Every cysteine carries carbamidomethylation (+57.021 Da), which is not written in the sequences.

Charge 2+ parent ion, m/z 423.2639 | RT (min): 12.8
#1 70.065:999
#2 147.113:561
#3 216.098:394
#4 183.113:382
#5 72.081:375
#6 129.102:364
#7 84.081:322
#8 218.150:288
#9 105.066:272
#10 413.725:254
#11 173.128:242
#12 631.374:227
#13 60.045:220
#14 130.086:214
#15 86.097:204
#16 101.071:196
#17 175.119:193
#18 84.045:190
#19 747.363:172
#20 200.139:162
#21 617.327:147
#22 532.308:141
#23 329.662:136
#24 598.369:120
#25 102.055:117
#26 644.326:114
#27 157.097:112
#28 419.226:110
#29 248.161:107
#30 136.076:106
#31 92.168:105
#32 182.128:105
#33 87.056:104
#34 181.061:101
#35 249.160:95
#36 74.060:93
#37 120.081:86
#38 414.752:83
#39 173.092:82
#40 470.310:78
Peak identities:
  147.113 y(1)
  248.161 y(2)
  216.098 b(2)
  598.369 b(5)
  129.102 y(1)-H2O
  130.086 y(1)-NH3
  74.060 a(1)
  414.752 p-NH3 2+
  84.081 immonium K-NH3
  86.097 immonium L/I
  87.056 immonium N
Leading candidate: TNRLITK
Reliability: 65%
Also possible: RLTVQTK, 10%
The fragments do not clearly separate these candidates.

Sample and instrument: The sample analysed here came from Mus musculus. Experimental condition: material: brain tryptic digest; dose: 100 ng peptide injected. Protease for the digest: trypsin. Instrument: Q Exactive; fragmentation: HCD.